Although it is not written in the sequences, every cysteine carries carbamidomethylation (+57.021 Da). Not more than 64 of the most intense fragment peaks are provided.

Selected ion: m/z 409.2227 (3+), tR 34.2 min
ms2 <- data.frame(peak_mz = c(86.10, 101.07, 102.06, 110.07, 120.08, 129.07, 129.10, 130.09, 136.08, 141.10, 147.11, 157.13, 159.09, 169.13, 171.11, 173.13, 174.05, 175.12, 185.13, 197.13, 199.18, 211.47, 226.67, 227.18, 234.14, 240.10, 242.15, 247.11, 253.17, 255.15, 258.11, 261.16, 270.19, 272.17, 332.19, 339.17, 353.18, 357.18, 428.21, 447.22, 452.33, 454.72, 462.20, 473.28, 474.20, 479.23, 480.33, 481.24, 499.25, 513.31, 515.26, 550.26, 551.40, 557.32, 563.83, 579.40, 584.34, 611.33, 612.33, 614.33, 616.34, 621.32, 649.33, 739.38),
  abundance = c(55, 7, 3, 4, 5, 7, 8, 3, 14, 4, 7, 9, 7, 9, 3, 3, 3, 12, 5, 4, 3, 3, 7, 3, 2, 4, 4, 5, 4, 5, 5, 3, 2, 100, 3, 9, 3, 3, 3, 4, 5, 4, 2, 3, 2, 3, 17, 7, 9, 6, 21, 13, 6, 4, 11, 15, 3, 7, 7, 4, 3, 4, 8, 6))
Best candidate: EQVAALVGADPR (confidence 99%)
Modifications: none | Formula: C52H88N16O18 | Calculated mass: 1224.6463 Da | Error: +0.0 ppm | Explained intensity: 55% | Backbone bonds with an ion: 8 of 11 | Protein's organism: Cupriavidus necator | Measured neutral mass: 1224.646 Da
Marked peaks: immonium L/I = 86.10 | immonium Q = 101.07 | a1+ = 102.06 | int. GA = 129.07 | int. AL-CO = 157.13 | int. VA = 171.11 | y1+ = 175.12 | int. AL = 185.13 | b2-H2O+ = 240.10 | int. VAA = 242.15 | y2-NH3+ = 255.15 | b2+ = 258.11 | y2+ = 272.17 | b3-H2O+ = 339.17 | b3+ = 357.18 | b4+ = 428.21 | b5-H2O+ = 481.24 | b5+ = 499.25 | y5+ = 515.26 | a6+ = 584.34 | b6+ = 612.33 | y6+ = 614.33

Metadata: Organism of origin: Cupriavidus necator H16. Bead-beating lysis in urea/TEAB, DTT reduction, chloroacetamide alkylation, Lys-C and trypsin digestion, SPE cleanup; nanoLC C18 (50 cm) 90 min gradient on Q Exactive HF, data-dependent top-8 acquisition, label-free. Sample details: strain: H16 (DSM 428); genome: GCA_000009285.2; material: whole cells; setting: chemostat steady state; medium: minimal medium, ammonium limitation (fructose carbon source); dilution rate: 0.25 per hour. Protease for the digest: trypsin. Instrument: Q Exactive HF (fragmentation by HCD).